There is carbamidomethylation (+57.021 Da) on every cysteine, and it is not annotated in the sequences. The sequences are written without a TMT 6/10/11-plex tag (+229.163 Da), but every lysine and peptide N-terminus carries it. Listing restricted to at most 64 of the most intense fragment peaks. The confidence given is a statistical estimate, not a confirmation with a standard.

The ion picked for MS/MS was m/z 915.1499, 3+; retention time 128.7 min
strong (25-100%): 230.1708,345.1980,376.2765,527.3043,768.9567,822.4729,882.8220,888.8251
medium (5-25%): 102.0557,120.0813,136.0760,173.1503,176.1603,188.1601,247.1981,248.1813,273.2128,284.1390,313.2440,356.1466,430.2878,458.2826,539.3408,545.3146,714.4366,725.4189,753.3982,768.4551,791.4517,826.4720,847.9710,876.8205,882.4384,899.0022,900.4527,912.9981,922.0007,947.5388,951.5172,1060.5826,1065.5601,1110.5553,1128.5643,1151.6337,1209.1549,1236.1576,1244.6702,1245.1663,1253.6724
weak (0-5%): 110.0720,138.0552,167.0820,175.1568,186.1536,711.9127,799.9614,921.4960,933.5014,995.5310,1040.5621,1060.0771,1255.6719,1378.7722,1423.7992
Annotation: y1 = 376.2765 | y2 = 539.3408 | y3 = 725.4189 | y4 = 822.4729 | y5 = 951.5172 | y6 = 1065.5601 | y7++ = 711.9127 | y8++ = 768.4551 | y13++ = 1060.0771 | b1 = 345.1980 | b2 = 458.2826 | y5-H2O = 933.5014 | b3-H3PO4 = 527.3043 | b5-H3PO4 = 753.3982 | b6-H3PO4 = 882.4384 | b7-H3PO4 = 995.5310 | b8-H3PO4 = 1110.5553 | b11-H3PO4++ = 847.9710 | a2 = 430.2878 | internal-PW = 284.1390 | internal-PEE = 356.1466 | internal-LKNE = 714.4366 | imm(E) = 102.0557 | imm(Y) = 136.0760 | cleaved tag = 230.1708 | y8++ iso1 = 768.9567
ID: DIS(ph)PEEIDLKNEPWYK
Conf.: 99%
Alternatives: none found
Calculated mass: 2742.4126 Da
Precursor error: +5.6 ppm
From protein: Sorbin and SH3 domain-containing protein 1 (Sorbs1, Q62417)
Protein positions: 343-358
Organism: Mus musculus
Measured neutral mass: 2742.428 Da
Order not shown by the fragments: P4-D8

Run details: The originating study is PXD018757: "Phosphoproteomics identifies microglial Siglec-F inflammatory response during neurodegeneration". The sample was sourced from Mus musculus. Proteins were digested with trypsin. Fragmentation technique: HCD.